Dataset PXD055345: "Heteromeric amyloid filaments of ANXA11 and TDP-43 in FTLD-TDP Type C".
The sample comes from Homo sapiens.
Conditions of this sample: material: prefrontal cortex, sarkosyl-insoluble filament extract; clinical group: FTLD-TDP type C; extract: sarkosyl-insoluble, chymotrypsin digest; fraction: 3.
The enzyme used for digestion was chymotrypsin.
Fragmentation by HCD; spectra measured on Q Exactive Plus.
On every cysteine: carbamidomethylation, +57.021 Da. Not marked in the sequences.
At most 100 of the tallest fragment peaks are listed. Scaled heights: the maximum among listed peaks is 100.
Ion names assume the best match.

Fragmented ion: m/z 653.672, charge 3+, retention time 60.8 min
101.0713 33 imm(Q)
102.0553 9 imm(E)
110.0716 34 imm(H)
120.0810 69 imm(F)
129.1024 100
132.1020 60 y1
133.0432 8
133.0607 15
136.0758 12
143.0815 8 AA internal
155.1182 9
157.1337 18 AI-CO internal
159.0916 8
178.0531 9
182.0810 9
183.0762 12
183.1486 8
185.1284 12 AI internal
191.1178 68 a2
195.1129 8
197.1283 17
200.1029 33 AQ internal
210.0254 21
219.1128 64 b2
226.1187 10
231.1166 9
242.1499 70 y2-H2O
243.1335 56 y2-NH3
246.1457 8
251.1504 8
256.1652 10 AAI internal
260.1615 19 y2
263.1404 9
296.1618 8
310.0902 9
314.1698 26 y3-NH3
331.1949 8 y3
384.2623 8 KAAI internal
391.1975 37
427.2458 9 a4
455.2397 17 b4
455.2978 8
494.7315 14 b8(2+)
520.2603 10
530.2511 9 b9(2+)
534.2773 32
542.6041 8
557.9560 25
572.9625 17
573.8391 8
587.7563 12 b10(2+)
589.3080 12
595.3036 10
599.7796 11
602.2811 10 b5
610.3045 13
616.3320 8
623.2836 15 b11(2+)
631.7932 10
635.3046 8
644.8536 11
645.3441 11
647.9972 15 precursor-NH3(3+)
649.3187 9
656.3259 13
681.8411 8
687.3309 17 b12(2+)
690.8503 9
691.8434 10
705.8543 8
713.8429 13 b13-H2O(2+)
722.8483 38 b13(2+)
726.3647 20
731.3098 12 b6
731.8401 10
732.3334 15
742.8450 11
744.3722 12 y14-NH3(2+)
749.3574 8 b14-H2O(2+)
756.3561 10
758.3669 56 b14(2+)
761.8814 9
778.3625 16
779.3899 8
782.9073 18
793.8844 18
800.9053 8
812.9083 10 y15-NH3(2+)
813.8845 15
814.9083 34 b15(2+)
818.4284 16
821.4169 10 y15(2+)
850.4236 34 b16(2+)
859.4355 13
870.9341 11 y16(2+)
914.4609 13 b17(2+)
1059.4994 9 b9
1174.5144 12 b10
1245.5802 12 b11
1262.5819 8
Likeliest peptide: AFVHM[Oxidation]EKEADAKAAIAQL (99%)
Explained intensity: 56%
Cleavages seen: 15 of 17
Observed mass: 1957.994 Da
Order not fixed by the main ion series: A1-F2, K7-E8